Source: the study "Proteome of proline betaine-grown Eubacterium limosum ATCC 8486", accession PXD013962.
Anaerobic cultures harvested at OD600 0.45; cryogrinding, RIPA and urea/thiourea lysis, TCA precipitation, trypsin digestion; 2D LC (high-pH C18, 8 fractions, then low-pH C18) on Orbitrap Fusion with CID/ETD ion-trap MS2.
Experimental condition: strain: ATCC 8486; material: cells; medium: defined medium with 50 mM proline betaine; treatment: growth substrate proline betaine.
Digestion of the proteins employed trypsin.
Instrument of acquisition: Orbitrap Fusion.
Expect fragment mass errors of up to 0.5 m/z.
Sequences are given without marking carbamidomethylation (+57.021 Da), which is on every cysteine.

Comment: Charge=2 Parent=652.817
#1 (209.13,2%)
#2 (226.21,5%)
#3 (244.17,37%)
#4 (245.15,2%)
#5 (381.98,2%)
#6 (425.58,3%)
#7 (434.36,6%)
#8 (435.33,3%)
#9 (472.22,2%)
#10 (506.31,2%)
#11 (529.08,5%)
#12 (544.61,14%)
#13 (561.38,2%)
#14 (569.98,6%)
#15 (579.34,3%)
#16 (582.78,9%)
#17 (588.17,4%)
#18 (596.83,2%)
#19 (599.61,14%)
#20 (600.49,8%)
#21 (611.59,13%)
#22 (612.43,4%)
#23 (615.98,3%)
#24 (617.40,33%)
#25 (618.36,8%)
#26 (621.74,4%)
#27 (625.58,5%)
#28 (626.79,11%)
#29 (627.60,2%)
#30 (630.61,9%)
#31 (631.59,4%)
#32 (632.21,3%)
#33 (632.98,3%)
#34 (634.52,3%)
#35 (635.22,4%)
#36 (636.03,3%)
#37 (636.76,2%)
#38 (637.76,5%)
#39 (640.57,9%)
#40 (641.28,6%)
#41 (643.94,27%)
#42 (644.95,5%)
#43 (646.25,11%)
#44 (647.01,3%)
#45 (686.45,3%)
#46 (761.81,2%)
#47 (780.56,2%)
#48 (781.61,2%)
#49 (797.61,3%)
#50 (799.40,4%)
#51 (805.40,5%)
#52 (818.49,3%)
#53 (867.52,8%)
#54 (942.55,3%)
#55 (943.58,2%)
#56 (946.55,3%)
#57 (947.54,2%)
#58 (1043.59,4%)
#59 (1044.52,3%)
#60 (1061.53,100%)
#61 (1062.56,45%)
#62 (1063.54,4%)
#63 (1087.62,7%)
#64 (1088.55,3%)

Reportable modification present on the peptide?
None.

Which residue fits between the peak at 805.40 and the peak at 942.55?
A difference of 137.15 is observed; it matches histidine (H), residue mass 137.06.

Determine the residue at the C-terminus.
Lysine [K].

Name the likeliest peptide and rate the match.
#1 FTNHGEIFDPK, very high, 99%

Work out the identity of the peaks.
y2+ at 244.17, y4+ at 506.31, y7+ at 805.40, y8+ at 942.55, b6+ at 686.45, b7+ at 799.40, b8+ at 946.55, b9+ at 1061.53, y2-H2O+ at 226.21, b9-H2O+ at 1043.59, a4+ at 472.22, precursor-H2O++ at 643.94, y8+ isotope at 943.58, b8+ isotope at 947.54, b9+ isotope at 1062.56

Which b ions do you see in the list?
b6, b7, b8 and b9.